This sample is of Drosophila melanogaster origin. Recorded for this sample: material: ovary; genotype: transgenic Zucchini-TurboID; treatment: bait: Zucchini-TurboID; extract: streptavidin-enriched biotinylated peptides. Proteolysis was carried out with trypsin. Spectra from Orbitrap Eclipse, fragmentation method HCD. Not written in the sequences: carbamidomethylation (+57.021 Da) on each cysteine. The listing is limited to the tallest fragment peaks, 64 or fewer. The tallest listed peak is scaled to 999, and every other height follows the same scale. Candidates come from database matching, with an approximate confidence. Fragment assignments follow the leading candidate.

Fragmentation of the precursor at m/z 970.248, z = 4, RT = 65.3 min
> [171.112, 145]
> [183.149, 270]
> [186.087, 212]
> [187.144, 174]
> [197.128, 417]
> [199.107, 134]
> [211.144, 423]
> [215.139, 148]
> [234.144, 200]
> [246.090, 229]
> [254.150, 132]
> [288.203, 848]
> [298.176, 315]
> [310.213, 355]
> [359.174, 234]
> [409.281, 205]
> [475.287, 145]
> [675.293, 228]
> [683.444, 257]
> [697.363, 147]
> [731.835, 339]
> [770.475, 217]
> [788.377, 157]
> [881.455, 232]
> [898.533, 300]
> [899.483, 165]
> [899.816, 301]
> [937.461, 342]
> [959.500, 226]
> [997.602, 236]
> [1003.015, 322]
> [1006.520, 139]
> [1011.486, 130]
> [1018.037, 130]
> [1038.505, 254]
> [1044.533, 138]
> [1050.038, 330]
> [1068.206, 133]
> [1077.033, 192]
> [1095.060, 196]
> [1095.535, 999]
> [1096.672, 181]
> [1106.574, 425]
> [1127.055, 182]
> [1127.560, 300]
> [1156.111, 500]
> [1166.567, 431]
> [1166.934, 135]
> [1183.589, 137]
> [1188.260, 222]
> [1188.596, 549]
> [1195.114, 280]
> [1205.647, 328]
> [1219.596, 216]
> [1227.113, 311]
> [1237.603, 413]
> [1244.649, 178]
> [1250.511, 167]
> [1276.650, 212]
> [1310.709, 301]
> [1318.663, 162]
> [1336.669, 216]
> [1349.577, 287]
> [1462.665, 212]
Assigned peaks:
  288.203 y2
  881.455 y15++
  959.500 y17++
  1003.015 y18++
  1127.055 y20++
  1183.589 y21++
  1227.113 y22++
  1276.650 y23++
  1188.260 y32+++
  215.139 b2
  937.461 b17++
  1095.060 y20-CH4SO++
  1195.114 y22-CH4SO++
  1244.649 y23-CH4SO++
  197.128 b2-H2O
  298.176 b3-H2O
  187.144 a2
  1127.560 y20++ isotope
  1188.596 y32+++ isotope
Interpretation: LTTPTYGDLNHLVSLTM[+15.9949]SGVTTCLRFPGQLNADLR
Confidence: 90%
Bonds covered: 10 of 34; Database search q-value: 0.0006
Looks chimeric with: NMITGTSQADCAVLIVAAGTGEFEAGISK [z=3] - y2 234.144, b2 246.090, b3 359.174, y5 475.287, y10 1038.505, y11 1095.535, y12 1166.567, y13 1237.603, b12 1250.511, y14 1336.669, b13 1349.577, b14 1462.665